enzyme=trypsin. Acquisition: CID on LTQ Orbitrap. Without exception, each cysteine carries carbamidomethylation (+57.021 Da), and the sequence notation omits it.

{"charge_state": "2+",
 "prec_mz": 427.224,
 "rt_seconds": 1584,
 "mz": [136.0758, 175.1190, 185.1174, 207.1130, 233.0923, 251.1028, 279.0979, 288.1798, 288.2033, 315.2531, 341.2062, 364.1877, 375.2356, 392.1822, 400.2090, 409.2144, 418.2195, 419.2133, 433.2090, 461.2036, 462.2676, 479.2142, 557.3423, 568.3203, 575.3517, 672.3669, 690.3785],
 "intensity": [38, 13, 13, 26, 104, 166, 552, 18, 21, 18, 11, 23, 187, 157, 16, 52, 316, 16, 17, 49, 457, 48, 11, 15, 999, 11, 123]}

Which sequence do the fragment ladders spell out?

Precursor m/z 427.224 at 2+ works out to 852.433 Da neutral mass.

y series, C-terminal end first, starting from the mass of water plus a proton (19.018):
y1 175.1190: +156.1012 = R
y2 288.2033: +113.0843 = L/I
y3 375.2356: +87.0323 = S
y4 462.2676: +87.0320 = S
y5 575.3517: +113.0841 = L/I
y6 690.3785: +115.0268 = D
Gap between the last y ion and the whole peptide (MH+): 163.06 = Y

b-ion ladder, read starting at the N-terminus, from a single proton (1.007):
b2 279.0979: +278.0906 = perhaps D + Y, or F + M, or M + M(+15.99) (order unknown)
b3 392.1822: +113.0843 = L/I
b4 479.2142: +87.0320 = S
Last b ion to MH+ minus water: 356.22 = a gap, left open

Matched peptide: YDLSSLR. Calculated mass: 852.434 Da. These steps cannot tell L from I.

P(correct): 99%
Fragment ions: 136.0758 = Imm-Y, 175.1190 = y1, 251.1028 = a2, 279.0979 = b2, 288.1798 = y5++, 288.2033 = y2, 364.1877 = a3, 375.2356 = y3, 392.1822 = b3, 418.2195 = parent-H2O++, 461.2036 = b4-H2O, 462.2676 = y4, 479.2142 = b4, 557.3423 = y5-H2O, 575.3517 = y5, 672.3669 = y6-H2O, 690.3785 = y6